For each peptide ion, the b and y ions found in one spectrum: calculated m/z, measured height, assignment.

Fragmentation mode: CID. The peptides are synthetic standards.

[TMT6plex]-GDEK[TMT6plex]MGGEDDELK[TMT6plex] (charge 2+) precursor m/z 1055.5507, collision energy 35
376.276 25 y1
402.219 17 b2
489.360 23 y2
531.261 9 b3
618.402 60 y3
689.340 7 b9++
733.429 63 y4
746.853 12 b10++
790.424 22 y10++
811.374 16 b11++
848.456 18 y5
854.945 100 y11++
867.916 16 b12++
888.519 17 b4
912.458 10 y12++
977.499 57 y6
1019.560 17 b5
1034.520 9 y7
1076.581 6 b6
1091.542 29 y8
1133.603 3 b7
1222.582 23 y9
1262.645 13 b8
1377.672 61 b9
1492.699 74 b10
1579.840 9 y10
1621.742 12 b11
1708.883 9 y11
1734.826 16 b12
1823.910 1 y12

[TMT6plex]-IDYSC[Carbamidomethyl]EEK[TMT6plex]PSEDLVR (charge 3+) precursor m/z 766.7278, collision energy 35
343.254 5 b1
387.271 25 y3
458.281 24 b2
502.298 8 y4
586.845 22 y8++
621.345 5 b3
631.341 2 y5
651.367 12 y9++
708.377 4 b4
715.888 5 y10++
718.373 5 y6
742.379 48 b8++
795.903 2 y11++
815.426 21 y7
834.421 2 b10++
839.419 4 y12++
868.407 2 b5
898.943 14 b11++
920.951 44 y13++
956.456 100 b12++
978.465 16 y14++
997.450 9 b6
1012.998 13 b13++
1062.532 19 b14++
1126.492 10 b7
1172.684 2 y8

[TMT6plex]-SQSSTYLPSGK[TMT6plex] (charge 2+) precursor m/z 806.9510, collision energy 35
317.202 4 b1
376.276 4 y1
433.297 7 y2
445.261 6 b2
520.329 5 y3
532.293 6 b3
617.382 100 y4
619.325 9 b4
720.373 15 b5
730.466 24 y5
883.436 39 b6
893.529 12 y6
994.577 9 y7
996.520 61 b7
1081.609 8 y8
1168.641 8 y9
1180.605 2 b9
1237.626 1 b10
1296.700 3 y10

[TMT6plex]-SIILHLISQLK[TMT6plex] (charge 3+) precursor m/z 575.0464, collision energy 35
352.729 1 y4++
376.276 36 y1
397.260 91 b5++
430.286 1 b2
453.802 100 b6++
465.813 1 y6++
489.360 27 y2
510.344 52 b7++
534.342 4 y7++
543.370 6 b3
553.860 21 b8++
590.884 2 y8++
617.418 31 y3
647.426 1 y9++
656.454 21 b4
674.432 36 b10++
703.968 3 y10++
704.450 58 y4
793.513 9 b5
817.534 30 y5
906.597 2 b6
930.619 5 y6

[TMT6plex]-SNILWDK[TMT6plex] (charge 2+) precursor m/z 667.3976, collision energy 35
317.202 6 b1
376.276 100 y1
431.245 21 b2
491.303 23 y2
544.329 36 b3
657.413 28 b4
677.382 30 y3
790.466 37 y4
843.493 12 b5
903.550 10 y5
958.520 89 b6
1017.593 10 y6

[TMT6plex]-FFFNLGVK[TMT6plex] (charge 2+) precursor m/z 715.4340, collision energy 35
376.276 100 y1
377.239 82 b1
475.344 23 y2
524.307 81 b2
527.318 2 y7++
532.366 97 y3
645.450 55 y4
671.375 52 b3
759.493 55 y5
785.418 62 b4
898.502 48 b5
906.561 95 y6
955.524 28 b6
1053.629 62 y7
1054.592 79 b7

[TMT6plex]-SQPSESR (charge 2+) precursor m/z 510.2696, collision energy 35
175.119 6 y1
262.151 78 y2
317.202 7 b1
391.194 2 y3
445.261 24 b2
478.226 4 y4
575.278 17 y5
629.346 9 b4
703.337 3 y6
758.388 100 b5
845.420 13 b6

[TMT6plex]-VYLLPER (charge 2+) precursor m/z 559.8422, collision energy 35
175.119 26 y1
329.239 28 b1
401.214 14 y3
492.302 22 b2
514.298 11 y4
605.386 56 b3
627.382 15 y5
718.470 100 b4
790.446 63 y6
815.523 2 b5
944.565 50 b6

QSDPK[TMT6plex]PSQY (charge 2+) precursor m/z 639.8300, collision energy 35
216.098 3 b2
310.140 7 y2
331.125 6 b3
393.221 1 b5++
397.172 1 y3
441.748 3 b6++
474.771 33 y6++
485.264 2 b7++
494.225 100 y4
532.285 16 y7++
549.293 30 b8++
575.801 10 y8++
785.435 34 b5
851.482 2 y5
948.535 28 y6
969.520 2 b7
1063.562 7 y7

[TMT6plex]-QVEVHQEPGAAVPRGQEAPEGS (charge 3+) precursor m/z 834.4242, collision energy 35
358.229 5 b1
389.167 18 y4
411.737 12 b5++
457.297 5 b2
460.204 4 y5
475.766 25 b6++
540.288 66 b7++
586.340 40 b3
588.814 6 b8++
589.246 4 y6
617.325 9 b9++
652.843 25 b10++
685.408 35 b4
688.362 46 b11++
711.852 29 y15++
737.896 55 b12++
774.326 6 y8
776.374 2 y16++
786.423 1 b13++
822.467 20 b5
864.473 4 b14++
892.984 2 b15++
908.932 5 y18++
950.526 11 b6
957.013 7 b16++
958.466 22 y19++
1021.534 26 b17++
1022.988 11 y20++
1027.480 52 y10
1057.053 100 b18++
1079.568 30 b7
1126.549 12 y11
1170.101 1 b20++
1197.586 10 y12
1198.611 8 b21++
1268.623 3 y13
1325.644 4 y14
1422.697 43 y15
1474.785 1 b12
1551.740 4 y16

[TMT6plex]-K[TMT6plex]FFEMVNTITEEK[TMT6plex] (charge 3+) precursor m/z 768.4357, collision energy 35
294.218 1 b1++
368.208 2 y4++
376.276 12 y1
441.286 3 b3++
505.318 46 y2
505.807 10 b4++
571.328 44 b5++
587.428 2 b1
620.862 55 b6++
634.361 24 y3
677.883 68 b7++
711.871 1 y10++
728.407 55 b8++
734.497 8 b2
735.409 100 y4
785.405 20 y11++
835.473 23 b10++
848.493 23 y5
881.565 2 b3
899.994 9 b11++
949.540 15 y6
964.516 16 b12++
1010.608 5 b4
1063.583 21 y7
1141.648 7 b5
1162.652 4 y8
1240.716 8 b6
1293.692 3 y9
1354.759 2 b7
1455.807 1 b8

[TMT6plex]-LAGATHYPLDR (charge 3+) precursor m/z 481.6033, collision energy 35
175.119 9 y1
250.645 2 y4++
332.177 2 y5++
343.254 1 b1
390.732 72 b6++
400.706 17 y6++
403.230 3 y3
414.291 1 b2
451.230 4 y7++
471.313 3 b3
472.264 32 b7++
500.283 100 y4
520.790 1 b8++
542.350 10 b4
550.778 1 y10++
577.332 5 b9++
634.845 27 b10++
643.398 42 b5
663.346 44 y5
780.457 8 b6
800.405 3 y6
943.520 2 b7

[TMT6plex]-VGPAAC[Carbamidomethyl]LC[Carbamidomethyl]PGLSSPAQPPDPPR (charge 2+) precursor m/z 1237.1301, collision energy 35
369.224 100 y3
386.260 3 b2
483.313 1 b3
554.350 8 b4
581.304 1 y5
625.387 10 b5
659.841 1 y13++
678.357 41 y6
785.418 15 b6
788.383 1 y15++
806.416 4 y7
898.502 18 b7
974.505 20 y9
1044.504 3 y20++
1058.532 58 b8
1061.537 11 y10
1073.014 11 y21++
1148.569 15 y11
1155.585 1 b9
1212.607 5 b10
1261.654 3 y12
1318.675 5 y13
1325.691 21 b11
1412.723 17 b12
1415.728 56 y14
1499.755 27 b13
1575.758 25 y15
1667.845 8 b15
1688.842 9 y16
1795.903 93 b16
1848.873 10 y17
1892.956 1 b17
1919.910 6 y18

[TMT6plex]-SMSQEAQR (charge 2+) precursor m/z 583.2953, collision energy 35
175.119 11 y1
252.132 3 y4++
303.178 3 y2
316.162 1 y5++
317.202 15 b1
374.215 68 y3
448.243 18 b2
503.257 9 y4
535.275 19 b3
631.316 6 y5
663.333 28 b4
718.348 19 y6
792.376 100 b5
849.388 22 y7
863.413 42 b6
991.472 35 b7